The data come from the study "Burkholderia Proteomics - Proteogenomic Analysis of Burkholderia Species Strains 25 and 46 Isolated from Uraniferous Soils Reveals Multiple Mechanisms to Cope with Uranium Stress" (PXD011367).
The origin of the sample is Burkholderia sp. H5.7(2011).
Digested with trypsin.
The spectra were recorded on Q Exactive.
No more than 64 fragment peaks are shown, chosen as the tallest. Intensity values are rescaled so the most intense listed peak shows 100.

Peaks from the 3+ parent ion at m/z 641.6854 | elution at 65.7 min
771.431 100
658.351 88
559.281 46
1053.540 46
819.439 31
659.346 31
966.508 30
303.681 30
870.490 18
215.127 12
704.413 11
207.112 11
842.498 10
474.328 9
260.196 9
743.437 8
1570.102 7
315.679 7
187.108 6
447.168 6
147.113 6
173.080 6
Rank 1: SRVTDVLVSFDTETILK
Assignment confidence: secure, 99%
Alternative assignments: -
Formula: C85H143N21O29 | Monoisotopic mass: 1922.0361 Da | Cleavages seen: 10 of 16 | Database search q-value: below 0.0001 | Measured neutral mass: 1922.034 Da | Order not shown by the fragments: S1-D5, T12-E13, T14-I15
Peak labels: y1 at 147.113, y2 at 260.196, y4 at 474.328, y6 at 704.413, y7 at 819.439, y8 at 966.508, y9 at 1053.540, b5 at 559.281, b6 at 658.351, b7 at 771.431, b8 at 870.490, a7 at 743.437, internal VS at 187.108, internal DTET at 447.168